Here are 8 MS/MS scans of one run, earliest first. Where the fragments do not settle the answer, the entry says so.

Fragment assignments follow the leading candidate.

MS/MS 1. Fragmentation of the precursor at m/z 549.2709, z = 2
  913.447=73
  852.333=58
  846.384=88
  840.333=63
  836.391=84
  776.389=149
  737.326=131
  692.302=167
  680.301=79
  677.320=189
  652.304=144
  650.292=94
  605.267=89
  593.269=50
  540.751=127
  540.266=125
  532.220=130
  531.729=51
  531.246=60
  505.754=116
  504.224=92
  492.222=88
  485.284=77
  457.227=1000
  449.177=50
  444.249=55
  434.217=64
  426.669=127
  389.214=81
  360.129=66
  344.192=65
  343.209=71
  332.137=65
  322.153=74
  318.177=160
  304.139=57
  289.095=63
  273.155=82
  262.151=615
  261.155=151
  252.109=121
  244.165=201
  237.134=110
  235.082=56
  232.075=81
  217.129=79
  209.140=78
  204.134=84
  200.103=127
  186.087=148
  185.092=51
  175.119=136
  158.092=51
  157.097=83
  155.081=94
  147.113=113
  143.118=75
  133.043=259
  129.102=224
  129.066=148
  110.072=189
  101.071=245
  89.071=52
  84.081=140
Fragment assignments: y1 at 175.119, y2 at 262.151, y5 at 677.320, y6 at 776.389, y7 at 913.447, y7(2+) at 457.227, y8(2+) at 505.754, b2 at 185.092, b3 at 322.153, b5 at 593.269, b7 at 836.391, y1-NH3 at 158.092, b3-H2O at 304.139, a2 at 157.097, prec-H2O(2+) at 540.266, prec-NH3(2+) at 540.751, Imm-K-NH3 at 84.081, Imm-H at 110.072
Interpretation: SPHVD(+57.02)KDSR
P(correct): 0.50
Also possible: SPHVDK(+57.02)DSR, 0.15; SPHVDKD(+57.02)SR, 0.05

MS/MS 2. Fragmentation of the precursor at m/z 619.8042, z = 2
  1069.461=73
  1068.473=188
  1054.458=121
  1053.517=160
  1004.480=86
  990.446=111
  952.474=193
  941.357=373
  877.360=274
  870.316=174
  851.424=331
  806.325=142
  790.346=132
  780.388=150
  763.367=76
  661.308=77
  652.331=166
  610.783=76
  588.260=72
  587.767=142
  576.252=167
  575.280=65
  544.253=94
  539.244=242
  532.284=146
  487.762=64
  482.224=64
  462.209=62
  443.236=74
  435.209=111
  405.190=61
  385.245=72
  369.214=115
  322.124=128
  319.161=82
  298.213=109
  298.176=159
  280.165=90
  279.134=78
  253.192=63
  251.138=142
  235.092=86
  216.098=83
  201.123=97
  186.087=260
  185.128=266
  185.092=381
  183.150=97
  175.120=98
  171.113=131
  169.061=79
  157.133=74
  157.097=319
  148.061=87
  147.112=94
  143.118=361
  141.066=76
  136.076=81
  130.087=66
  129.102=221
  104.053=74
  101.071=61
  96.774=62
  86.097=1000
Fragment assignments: y1 at 147.112, y3 at 319.161, y4 at 482.224, y5 at 539.244, y6 at 652.331, y7 at 780.388, y8 at 851.424, y9 at 952.474, y10 at 1053.517, b2 at 186.087, y1-H2O at 129.102, y1-NH3 at 130.087, y7-NH3 at 763.367, y11-H2O(2+) at 575.280, b2-NH3 at 169.061, Imm-L/I at 86.097, Imm-Q at 101.071, Imm-Y at 136.076
Interpretation: ANTTAQIGYGS(+27.99)K
P(correct): 0.90
Also possible: -
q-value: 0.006

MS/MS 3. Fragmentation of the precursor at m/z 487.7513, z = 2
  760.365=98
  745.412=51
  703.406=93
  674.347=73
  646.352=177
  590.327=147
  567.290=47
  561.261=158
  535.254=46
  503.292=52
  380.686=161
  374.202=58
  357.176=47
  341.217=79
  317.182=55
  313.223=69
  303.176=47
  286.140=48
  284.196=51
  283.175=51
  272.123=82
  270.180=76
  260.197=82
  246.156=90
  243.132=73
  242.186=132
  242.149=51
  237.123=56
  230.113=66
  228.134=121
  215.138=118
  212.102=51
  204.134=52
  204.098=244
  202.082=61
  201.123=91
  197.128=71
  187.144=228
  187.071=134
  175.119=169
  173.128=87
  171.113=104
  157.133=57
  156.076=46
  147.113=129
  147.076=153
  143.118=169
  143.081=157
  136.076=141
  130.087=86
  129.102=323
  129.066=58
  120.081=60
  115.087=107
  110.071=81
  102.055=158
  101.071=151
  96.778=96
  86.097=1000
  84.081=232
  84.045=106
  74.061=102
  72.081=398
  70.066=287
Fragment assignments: y1 at 175.119, y2 at 303.176, y4 at 561.261, y5 at 674.347, b2 at 187.071, a1 at 102.055, internal-GLI at 284.196, Imm-E-H2O at 84.045, Imm-L/I at 86.097, Imm-Q at 101.071
Interpretation: EGLIEEQR picked at isotope +1
P(correct): 0.75
Also possible: -

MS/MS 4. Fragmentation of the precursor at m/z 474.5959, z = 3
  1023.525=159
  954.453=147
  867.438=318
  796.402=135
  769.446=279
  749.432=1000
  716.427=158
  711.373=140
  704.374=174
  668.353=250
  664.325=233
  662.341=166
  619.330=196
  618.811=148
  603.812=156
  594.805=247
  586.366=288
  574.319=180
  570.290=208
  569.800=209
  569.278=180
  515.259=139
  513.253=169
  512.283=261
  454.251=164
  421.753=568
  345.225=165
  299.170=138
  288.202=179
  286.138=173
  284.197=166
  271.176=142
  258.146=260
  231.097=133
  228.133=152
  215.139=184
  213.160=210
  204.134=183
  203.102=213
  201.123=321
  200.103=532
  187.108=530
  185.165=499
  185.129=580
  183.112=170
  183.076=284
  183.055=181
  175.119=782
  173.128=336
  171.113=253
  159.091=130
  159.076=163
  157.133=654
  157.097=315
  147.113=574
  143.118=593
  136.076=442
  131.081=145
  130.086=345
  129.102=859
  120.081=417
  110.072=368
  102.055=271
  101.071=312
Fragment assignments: y1 at 147.113, y3(2+) at 173.128, y5 at 574.319, y6 at 711.373, y8 at 954.453, y9(2+) at 513.253, y10(2+) at 569.800, y11(2+) at 619.330, b2 at 185.129, b3 at 284.197, y1-H2O at 129.102, y1-NH3 at 130.086, a2 at 157.133, Imm-Q at 101.071, Imm-H at 110.072
Interpretation: IAVLADQHNN(+0.98)VVK
P(correct): 0.50
Also possible: IAVLADQHN(+0.98)NVVK, 0.45

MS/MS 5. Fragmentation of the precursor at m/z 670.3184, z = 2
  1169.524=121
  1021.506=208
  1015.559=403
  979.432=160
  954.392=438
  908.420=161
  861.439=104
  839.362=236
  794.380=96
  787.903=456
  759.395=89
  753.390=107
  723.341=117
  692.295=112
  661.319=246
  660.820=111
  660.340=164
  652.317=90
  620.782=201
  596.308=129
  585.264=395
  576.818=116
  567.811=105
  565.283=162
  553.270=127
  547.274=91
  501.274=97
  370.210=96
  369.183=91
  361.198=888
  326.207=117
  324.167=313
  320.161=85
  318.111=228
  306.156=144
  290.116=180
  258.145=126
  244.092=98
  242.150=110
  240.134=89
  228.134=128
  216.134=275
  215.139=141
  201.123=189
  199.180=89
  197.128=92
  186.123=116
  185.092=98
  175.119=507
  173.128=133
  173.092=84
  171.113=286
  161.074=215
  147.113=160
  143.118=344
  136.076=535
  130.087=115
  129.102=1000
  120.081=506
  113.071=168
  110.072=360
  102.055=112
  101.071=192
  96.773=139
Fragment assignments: y1 at 175.119, y2 at 361.198, y5 at 692.295, y6 at 839.362, y7 at 954.392, y9 at 1169.524, y9(2+) at 585.264, y10(2+) at 620.782, b2 at 171.113, b3 at 258.145, b5 at 501.274, b9 at 979.432, b3-H2O at 240.134, a2 at 143.118, prec-H2O(2+) at 661.319, Imm-F at 120.081
Interpretation: VASKDFTDDWR
P(correct): 0.99
Also possible: -
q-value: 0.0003

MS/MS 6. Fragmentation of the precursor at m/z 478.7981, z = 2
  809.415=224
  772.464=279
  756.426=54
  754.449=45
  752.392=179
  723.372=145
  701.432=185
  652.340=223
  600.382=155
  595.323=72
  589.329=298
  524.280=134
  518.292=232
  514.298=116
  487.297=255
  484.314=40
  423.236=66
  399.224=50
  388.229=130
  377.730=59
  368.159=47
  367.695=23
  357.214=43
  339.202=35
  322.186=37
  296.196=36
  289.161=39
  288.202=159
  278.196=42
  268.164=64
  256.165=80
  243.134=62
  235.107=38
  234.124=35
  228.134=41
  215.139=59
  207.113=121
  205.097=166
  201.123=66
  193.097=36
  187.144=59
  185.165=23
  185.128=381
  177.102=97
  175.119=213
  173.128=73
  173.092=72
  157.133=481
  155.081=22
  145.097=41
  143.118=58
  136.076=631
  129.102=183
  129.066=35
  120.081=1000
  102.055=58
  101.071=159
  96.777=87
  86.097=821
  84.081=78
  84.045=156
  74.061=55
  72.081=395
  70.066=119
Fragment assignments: y1 at 175.119, y2 at 289.161, y3 at 388.229, y4 at 487.297, y5 at 600.382, y6 at 701.432, y7 at 772.464, b2 at 185.128, b3 at 256.165, b4 at 357.214, y7-H2O at 754.449, y7-H2O(2+) at 377.730, b4-H2O at 339.202, a2 at 157.133, Imm-V at 72.081, Imm-T at 74.061, Imm-L/I at 86.097
Interpretation: ALATLVVNR
P(correct): 0.99
Also possible: -
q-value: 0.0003

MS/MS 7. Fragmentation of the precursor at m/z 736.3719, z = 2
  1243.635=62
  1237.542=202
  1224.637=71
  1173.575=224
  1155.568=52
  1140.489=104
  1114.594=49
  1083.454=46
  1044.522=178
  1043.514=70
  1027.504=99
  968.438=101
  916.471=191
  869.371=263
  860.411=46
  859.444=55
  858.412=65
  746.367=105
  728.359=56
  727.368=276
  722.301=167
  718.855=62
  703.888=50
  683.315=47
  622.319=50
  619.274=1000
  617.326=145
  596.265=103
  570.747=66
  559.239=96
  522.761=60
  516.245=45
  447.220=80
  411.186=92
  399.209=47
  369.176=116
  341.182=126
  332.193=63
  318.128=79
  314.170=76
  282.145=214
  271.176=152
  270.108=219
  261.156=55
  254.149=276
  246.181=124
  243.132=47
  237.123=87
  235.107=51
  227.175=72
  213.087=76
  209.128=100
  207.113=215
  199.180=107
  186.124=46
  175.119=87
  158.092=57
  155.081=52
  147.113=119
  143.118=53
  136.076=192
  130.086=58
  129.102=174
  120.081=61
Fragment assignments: y1 at 147.113, y2 at 261.156, y3 at 332.193, y4 at 447.220, y6 at 617.326, y7 at 746.367, y8 at 859.444, y9 at 916.471, y10 at 1044.522, y11 at 1173.575, y1-H2O at 129.102, y1-NH3 at 130.086, y7-H2O at 728.359, y10-NH3 at 1027.504, y11-H2O at 1155.568, b2-NH3 at 282.145, b3-NH3 at 411.186, b5-NH3 at 596.265, a1 at 158.092, a2 at 271.176, prec-H2O(2+) at 727.368
Interpretation: (+57.02)-QIEQGLEGLDANK
P(correct): 0.55
Also possible: -

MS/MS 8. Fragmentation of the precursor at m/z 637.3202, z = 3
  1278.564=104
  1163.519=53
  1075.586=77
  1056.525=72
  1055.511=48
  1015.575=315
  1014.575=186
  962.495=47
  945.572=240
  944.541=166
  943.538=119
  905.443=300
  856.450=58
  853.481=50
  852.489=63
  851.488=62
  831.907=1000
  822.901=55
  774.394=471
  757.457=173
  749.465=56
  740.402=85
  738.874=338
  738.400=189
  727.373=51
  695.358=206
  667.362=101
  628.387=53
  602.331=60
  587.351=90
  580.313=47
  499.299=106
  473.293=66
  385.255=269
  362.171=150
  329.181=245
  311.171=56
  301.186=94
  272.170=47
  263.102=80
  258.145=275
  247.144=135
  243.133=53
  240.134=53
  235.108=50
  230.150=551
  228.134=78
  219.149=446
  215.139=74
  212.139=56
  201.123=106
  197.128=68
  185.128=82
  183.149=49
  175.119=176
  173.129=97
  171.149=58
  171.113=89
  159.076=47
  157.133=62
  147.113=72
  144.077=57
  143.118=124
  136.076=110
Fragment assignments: y1 at 175.119, y2 at 272.170, y3 at 385.255, y10(2+) at 602.331, y12(2+) at 695.358, y13(2+) at 738.874, y14(2+) at 774.394, y15(2+) at 831.907, y16(2+) at 905.443, b2 at 247.144, b3 at 362.171, y15-H2O(2+) at 822.901, a2 at 219.149, internal-LG-CO at 143.118, internal-AS at 159.076, internal-LG at 171.113, internal-EL-CO at 215.139, internal-FD-CO at 235.108, internal-EL at 243.133, internal-FD at 263.102
Interpretation: VFDASGETELGRFDLPR picked at isotope +1
P(correct): 0.99
Also possible: -
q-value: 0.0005

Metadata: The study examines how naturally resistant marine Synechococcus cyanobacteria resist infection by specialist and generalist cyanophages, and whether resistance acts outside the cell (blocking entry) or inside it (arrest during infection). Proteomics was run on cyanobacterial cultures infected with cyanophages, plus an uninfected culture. Recorded for this sample: organism: Synechococcus; treatment: cyanophage infection. Protease for the digest: trypsin. Instrument = Q Exactive; fragmentation = HCD.